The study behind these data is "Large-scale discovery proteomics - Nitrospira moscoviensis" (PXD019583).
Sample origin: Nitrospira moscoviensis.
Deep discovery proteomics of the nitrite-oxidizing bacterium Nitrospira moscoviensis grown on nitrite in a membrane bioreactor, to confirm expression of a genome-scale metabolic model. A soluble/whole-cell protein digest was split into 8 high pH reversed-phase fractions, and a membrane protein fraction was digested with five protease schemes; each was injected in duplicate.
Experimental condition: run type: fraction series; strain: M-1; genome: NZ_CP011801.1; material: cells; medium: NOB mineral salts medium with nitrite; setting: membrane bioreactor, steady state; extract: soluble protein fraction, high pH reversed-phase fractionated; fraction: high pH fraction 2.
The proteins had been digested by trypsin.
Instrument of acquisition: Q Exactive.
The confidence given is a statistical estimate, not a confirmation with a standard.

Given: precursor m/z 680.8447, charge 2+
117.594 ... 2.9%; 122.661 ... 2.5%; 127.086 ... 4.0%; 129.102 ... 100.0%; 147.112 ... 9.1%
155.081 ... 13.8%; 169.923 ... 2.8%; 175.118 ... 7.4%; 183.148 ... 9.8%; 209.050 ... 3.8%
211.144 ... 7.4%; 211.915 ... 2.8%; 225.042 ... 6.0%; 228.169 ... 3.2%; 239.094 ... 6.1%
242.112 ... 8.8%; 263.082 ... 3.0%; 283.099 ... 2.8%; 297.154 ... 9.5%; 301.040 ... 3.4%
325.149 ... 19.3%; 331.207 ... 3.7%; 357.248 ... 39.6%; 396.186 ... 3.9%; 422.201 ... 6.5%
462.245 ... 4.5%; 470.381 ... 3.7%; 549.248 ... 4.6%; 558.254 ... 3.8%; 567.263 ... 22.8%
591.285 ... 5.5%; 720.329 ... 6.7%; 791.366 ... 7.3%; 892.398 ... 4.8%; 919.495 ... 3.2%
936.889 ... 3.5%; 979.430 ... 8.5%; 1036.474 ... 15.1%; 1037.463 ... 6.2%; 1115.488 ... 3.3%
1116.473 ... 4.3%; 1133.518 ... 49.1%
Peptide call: VKPGSTAEEMGVR (99%)
Precursor mass error: -5.0 ppm; Share of listed intensity explained: 34%; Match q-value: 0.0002; Organism: Nitrospira moscoviensis; Residues the ladder does not order: V1-K2, G4-T6, G11-V12
Interpreted peaks:
175.118	y1
211.144	b2-NH3
228.169	b2
242.112	int(PGS)
331.207	y3
396.186	y7^2
462.245	y4
558.254	y11-H2O^2
567.263	y11^2
591.285	y5
720.329	y6
791.366	y7
1036.474	y10
1133.518	y11